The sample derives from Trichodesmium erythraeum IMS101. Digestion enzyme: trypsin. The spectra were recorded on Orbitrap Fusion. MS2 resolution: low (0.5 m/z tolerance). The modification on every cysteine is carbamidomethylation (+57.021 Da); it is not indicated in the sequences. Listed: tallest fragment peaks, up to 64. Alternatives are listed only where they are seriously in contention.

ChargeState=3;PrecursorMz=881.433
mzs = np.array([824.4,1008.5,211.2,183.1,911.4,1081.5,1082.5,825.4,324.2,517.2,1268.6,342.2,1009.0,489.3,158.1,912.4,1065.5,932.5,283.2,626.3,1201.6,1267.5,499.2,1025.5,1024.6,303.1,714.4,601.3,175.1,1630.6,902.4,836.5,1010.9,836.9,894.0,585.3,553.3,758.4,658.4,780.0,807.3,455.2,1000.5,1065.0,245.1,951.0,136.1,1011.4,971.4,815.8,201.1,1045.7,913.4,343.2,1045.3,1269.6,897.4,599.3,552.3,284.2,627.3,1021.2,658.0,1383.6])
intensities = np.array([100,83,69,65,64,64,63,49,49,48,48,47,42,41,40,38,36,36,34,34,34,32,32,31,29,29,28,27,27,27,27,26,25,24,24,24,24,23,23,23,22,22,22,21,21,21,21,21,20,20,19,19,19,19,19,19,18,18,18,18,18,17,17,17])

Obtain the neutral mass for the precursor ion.
2641.277 Da, found by subtracting 1.00728 from the m/z and multiplying the difference by 3.

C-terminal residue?
Arginine, written R.

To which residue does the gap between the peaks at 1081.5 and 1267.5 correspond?
A difference of 186.0 is observed; it matches tryptophan (W), residue mass 186.1.

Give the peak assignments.
imm. Y = 136.1, a_2 = 158.1, y_1 = 175.1, y_3²⁺ = 245.1, b_3 = 283.2, y_2 = 303.1, y_3 = 489.3, y_4 = 626.3, y_4 iso1 = 627.3, y_6-NH3 = 807.3, y_13²⁺ = 815.8, y_6 = 824.4, y_6 iso1 = 825.4, y_14²⁺ = 897.4, y_7 = 911.4, y_7 iso1 = 912.4, b_18²⁺ = 1009.0, y_16²⁺ = 1010.9, y_8 = 1024.6, y_9 = 1081.5, y_10 = 1267.5

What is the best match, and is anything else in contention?
  NAPILIDLYSCDWGLSPTHWQR, 0.99

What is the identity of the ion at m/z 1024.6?
That's y_8 at m/z 1024.6, in other words the last 8 residues (LSPTHWQR), charge 1+.

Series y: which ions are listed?
y1, y2, y3, y4, y6, y7, y8, y9, y10, y13, y14 and y16.

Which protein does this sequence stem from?
Glycosyl transferase, group 1 (Tery_1356, Q116A5), residues 150 to 171.

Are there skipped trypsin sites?
It has none.